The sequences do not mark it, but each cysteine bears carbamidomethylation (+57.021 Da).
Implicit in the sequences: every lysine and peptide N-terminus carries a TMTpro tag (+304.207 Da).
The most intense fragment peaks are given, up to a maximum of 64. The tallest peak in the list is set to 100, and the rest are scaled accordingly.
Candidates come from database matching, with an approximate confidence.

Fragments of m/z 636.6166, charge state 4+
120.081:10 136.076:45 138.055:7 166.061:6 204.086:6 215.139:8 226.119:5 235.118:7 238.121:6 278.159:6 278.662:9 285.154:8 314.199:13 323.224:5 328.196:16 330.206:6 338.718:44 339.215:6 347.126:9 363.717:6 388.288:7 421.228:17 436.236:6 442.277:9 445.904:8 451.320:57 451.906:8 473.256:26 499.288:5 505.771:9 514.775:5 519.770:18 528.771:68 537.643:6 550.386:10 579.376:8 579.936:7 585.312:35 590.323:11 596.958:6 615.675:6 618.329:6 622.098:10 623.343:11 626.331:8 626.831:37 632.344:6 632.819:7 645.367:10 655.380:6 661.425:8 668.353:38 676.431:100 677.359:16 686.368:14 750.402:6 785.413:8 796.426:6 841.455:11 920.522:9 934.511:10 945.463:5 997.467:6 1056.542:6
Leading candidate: HNVADSQITTIGNLVPQK, almost certain, 99%
Intensity explained: 57%; Backbone bonds with an ion: 11 of 17; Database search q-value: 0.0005; Protein match: Receptor-type tyrosine-protein phosphatase delta (PTPRD, P23468); Protein's organism: Homo sapiens
Labelled peaks: 451.320 y1+, 579.376 y2+, 676.431 y3+, 338.718 y3++, 442.277 b1+, 278.662 b2++, 655.380 b3+, 328.196 b3++, 363.717 b4++, 841.455 b5+, 421.228 b5++, 1056.542 b7+, 528.771 b7++, 585.312 b8++, 686.368 b10++, 934.511 b15++, 330.206 y3-NH3++, 519.770 b7-H2O++, 626.831 b9-H2O++, 677.359 b10-H2O++, 215.139 int. IT, 226.119 int. PQ, 285.154 int. NVA

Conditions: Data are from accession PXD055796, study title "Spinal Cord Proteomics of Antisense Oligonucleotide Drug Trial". The analysed material came from Homo sapiens. Enzyme used for proteolysis: trypsin. MS2 spectra: HCD, acquired on Orbitrap Astral.